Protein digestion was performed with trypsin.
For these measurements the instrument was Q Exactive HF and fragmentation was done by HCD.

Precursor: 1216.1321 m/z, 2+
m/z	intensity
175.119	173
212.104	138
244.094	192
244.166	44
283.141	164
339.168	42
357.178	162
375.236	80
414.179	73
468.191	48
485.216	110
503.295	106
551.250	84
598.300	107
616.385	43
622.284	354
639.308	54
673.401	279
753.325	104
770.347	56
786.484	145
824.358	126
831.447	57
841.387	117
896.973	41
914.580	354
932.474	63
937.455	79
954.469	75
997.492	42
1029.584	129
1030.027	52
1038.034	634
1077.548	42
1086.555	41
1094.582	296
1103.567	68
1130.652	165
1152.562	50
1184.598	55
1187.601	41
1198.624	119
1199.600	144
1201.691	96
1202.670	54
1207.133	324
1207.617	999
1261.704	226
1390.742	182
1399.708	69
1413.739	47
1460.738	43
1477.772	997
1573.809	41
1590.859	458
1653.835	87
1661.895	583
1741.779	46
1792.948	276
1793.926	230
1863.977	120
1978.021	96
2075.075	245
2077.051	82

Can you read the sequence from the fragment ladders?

A neutral mass of 2430.250 Da follows from the precursor at m/z 1216.1321 with charge 2+.

The y ions, taken from the C-terminus, build up from water plus a proton (19.018):
y1 175.119: +156.101 = R
y3 375.236: +200.117 = maybe L/I + S, or T + V; order not shown
y4 503.295: +128.059 = Q
y5 616.385: +113.090 = L/I
y6 673.401: +57.016 = G
y7 786.484: +113.083 = L/I
y8 914.580: +128.096 = K
y10 1130.652: +216.072 = maybe D + T, or E + S; order not shown
y11 1261.704: +131.052 = M
y12 1390.742: +129.038 = E
y13 1477.772: +87.030 = S
y14 1590.859: +113.087 = L/I
y15 1661.895: +71.036 = A
y16 1792.948: +131.053 = M
y17 1863.977: +71.029 = A
y18 1978.021: +114.044 = N
y19 2075.075: +97.054 = P
Difference between MH+ and the last y ion: 356.18 = a gap that this step does not resolve

b ions: N-terminus first, starting mass one proton (1.007):
b2 244.094: +243.087 = maybe D + Q, or E + N, or G + W; order not shown
b3 357.178: +113.084 = L/I
b? 639.308: +282.130 = a gap that this step does not resolve
b? 770.347: +131.039 = M
b? 841.387: +71.040 = A
b? 954.469: +113.082 = L/I

Combined: [243.087]LPNAMALSEM[216.072]KLGLQ[200.117]R. These steps give only the mass of each gap. L = Leu or Ile.

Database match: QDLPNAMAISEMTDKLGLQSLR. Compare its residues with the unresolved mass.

243.087: QD, 243.086 by calculation
216.072: TD, 216.075 by calculation
200.117: SL, 200.116 by calculation
Whole peptide: calculated 2430.225 Da, measured 2430.250.

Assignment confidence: 0.90
Assigned peaks: y1 at 175.119; PN internal at 212.104; b2 at 244.094; PNA internal at 283.141; b3-H2O at 339.168; b3 at 357.178; y3 at 375.236; PNAM internal at 414.179; PNAMA internal at 485.216; y4 at 503.295; b5-NH3 at 551.250; PNAMAI internal at 598.300; y5 at 616.385; b6-NH3 at 622.284; b6 at 639.308; y6 at 673.401; b7-NH3 at 753.325; b7 at 770.347; y7 at 786.484; b8-NH3 at 824.358; y15^2 at 831.447; b8 at 841.387; y16^2 at 896.973; y8 at 914.580; b9-NH3 at 937.455; b9 at 954.469; y19^2 at 1038.034; y20^2 at 1094.582; y10 at 1130.652; parent-H2O^2 at 1207.133; parent-NH3^2 at 1207.617; y11 at 1261.704; y12 at 1390.742; y13-NH3 at 1460.738; y13 at 1477.772; y14-NH3 at 1573.809; y14 at 1590.859; y15 at 1661.895; y16 at 1792.948; y17 at 1863.977; y18 at 1978.021; y19 at 2075.075